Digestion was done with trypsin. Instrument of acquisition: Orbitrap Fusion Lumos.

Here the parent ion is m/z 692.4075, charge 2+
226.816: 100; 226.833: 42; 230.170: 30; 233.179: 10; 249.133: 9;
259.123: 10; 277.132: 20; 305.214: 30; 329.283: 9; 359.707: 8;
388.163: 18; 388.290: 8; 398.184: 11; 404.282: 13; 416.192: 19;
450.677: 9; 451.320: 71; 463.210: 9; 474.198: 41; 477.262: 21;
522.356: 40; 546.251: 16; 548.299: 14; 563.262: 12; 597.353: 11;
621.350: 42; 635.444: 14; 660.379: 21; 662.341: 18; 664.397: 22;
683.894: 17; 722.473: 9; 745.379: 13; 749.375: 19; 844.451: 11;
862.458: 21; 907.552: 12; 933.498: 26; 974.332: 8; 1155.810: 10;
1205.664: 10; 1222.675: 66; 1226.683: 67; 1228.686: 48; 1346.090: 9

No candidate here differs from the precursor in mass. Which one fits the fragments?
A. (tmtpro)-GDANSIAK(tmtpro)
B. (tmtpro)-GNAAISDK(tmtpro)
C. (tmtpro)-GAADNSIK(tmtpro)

Option: A; peptide: (tmtpro)-GDANSIAK(tmtpro). Matched b and y ions per candidate: 11 for A, 2 for B and 2 for C.

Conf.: very high, 99%
Fragment ions: tag ion at 305.214; y1 at 451.320; b2 at 477.262; y2 at 522.356; b3 at 548.299; y3 at 635.444; b4 at 662.341; prec-NH3++ at 683.894; y4 at 722.473; b5 at 749.375; b6-H2O at 844.451; b6 at 862.458; y6 at 907.552; b7 at 933.498